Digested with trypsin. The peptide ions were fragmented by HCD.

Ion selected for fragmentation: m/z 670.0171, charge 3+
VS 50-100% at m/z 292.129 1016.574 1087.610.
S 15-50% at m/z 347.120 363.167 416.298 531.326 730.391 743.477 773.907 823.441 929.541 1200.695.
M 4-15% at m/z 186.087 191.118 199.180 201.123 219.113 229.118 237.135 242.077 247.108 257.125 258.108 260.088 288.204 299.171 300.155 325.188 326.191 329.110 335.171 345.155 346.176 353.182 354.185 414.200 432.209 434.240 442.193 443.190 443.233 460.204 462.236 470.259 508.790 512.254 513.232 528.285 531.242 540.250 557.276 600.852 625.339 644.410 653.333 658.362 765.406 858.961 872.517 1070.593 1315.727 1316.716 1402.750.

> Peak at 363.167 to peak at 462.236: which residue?
Delta = 99.069; match: valine (V) (residue mass 99.068).

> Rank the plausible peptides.
SGFAVSGSDLASGEVIDKLR
Reliability: very strong, 99%
Lower-ranked matches: none

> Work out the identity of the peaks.
1016.574 y9; 1087.610 y10; 292.129 b3; 773.907 y15^2; 929.541 y8; 363.167 b4; 416.298 y3; 823.441 y16^2; 347.120 internal SGSD; 743.477 y6; 730.391 y14^2; 1200.695 y11; 531.326 y4; 644.410 y5; 600.852 y11^2; 335.171 a4; 260.088 internal GSD; 858.961 y17^2; 219.113 internal FA; 300.155 internal DLA; 872.517 y7; 191.118 internal FA-CO; 229.118 internal DL; 345.155 b4-H2O; 201.123 internal DL-CO; 288.204 y2; 1070.593 y10-NH3; 434.240 a5; 508.790 y9^2; 658.362 y12^2; 1402.750 y13; 462.236 b5; 1315.727 y12; 242.077 internal GSD-H2O

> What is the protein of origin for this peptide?
UDP-N-acetylmuramate--L-alanine ligase (murC, Q8KGD5), residues 32 to 51.

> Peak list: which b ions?
b3, b4 and b5.